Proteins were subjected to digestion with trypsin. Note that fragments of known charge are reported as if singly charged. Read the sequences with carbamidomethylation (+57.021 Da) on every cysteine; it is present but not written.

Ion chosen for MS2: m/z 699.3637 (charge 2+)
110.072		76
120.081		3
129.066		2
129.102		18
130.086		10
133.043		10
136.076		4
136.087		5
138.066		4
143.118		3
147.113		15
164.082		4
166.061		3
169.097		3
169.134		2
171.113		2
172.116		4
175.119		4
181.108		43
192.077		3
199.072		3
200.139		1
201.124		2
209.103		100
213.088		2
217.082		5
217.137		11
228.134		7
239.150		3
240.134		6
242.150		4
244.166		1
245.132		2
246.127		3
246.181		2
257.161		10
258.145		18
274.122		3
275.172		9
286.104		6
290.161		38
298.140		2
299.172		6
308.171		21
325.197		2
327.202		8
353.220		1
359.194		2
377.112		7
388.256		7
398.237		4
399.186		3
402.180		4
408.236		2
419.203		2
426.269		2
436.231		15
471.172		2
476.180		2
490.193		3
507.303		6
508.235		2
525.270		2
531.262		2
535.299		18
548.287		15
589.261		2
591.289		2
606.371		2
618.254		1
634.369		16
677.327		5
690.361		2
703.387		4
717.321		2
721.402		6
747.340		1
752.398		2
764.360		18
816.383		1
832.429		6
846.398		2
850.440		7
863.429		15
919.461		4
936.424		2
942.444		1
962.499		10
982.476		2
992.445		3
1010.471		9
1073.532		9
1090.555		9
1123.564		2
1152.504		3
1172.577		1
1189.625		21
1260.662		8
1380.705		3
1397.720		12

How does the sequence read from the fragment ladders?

The precursor's neutral mass is 1396.713 Da, given m/z 699.3637 and charge 2+.

y-ion ladder, read starting at the C-terminus, from H2O plus a proton (19.018):
y1 147.113: +128.095 = K
y2 275.172: +128.059 = Q
y3 388.256: +113.084 = L/I
y4 548.287: +160.031 = C(+57.02)
y5 677.327: +129.040 = E
y6 764.360: +87.033 = S
y7 863.429: +99.069 = V
y8 962.499: +99.070 = V
y9 1090.555: +128.056 = Q
y10 1189.625: +99.070 = V
y11 1260.662: +71.037 = A
The whole peptide (MH+) lies 137.06 above the last y ion, matching H

b ladder (N-terminus first), start = proton (1.007):
b2 209.103: +208.096 = a gap that could be A + H
b3 308.171: +99.068 = V
b4 436.231: +128.060 = Q
b5 535.299: +99.068 = V
b6 634.369: +99.070 = V
b7 721.402: +87.033 = S
b8 850.440: +129.038 = E
b9 1010.471: +160.031 = C(+57.02)
b10 1123.564: +113.093 = L/I
Last b ion to MH+ minus water: 256.15 = a gap that could be K + Q

The peptide HAVQVVSECLQK is the match, with a theoretical mass of 1396.713 Da. The steps do not tell L from I, so the letters chosen there are not shown by the ladders.

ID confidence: 0.99
Annotated peaks: y1 +K (147.113); y2 +Q (275.172); y3 +L (388.256); y4 +C (548.287); y5 +E (677.327); y6 +S (764.360); y7 +V (863.429); y8 +V (962.499); y9 +Q (1090.555); y10 +V (1189.625); y11 +A (1260.662); b2 +HA (209.103); b3 +V (308.171); b4 +Q (436.231); b5 +V (535.299); b6 +V (634.369); b7 +S (721.402); b8 +E (850.440); b9 +C (1010.471); b10 +L (1123.564); y1-H2O (129.102); y1-NH3 (130.086); y2-H2O (257.161); y2-NH3 (258.145); y4-NH3 (531.262); y6-NH3 (747.340); y7-NH3 (846.398); y9-NH3 (1073.532); b3-H2O (290.161); b4-NH3 (419.203); b7-H2O (703.387); b8-H2O (832.429); a2 (181.108); a4 (408.236); a5 (507.303); a6 (606.371); a9 (982.476); parent-H2O++ (690.361); parent (1397.720); AV-CO internal (143.118); AV internal (171.113); SE-H2O internal (199.072); VQ-CO internal (200.139); SE internal (217.082); VQ internal (228.134); LQ internal (242.150); CL-CO internal (246.127); CL internal (274.122); AVQ internal (299.172); VQV internal (327.202); SEC internal (377.112); AVQV internal (398.237); CLQ internal (402.180); VQVV internal (426.269); VSEC internal (476.180); SECL internal (490.193); imm H (110.072); imm C(cam) (133.043)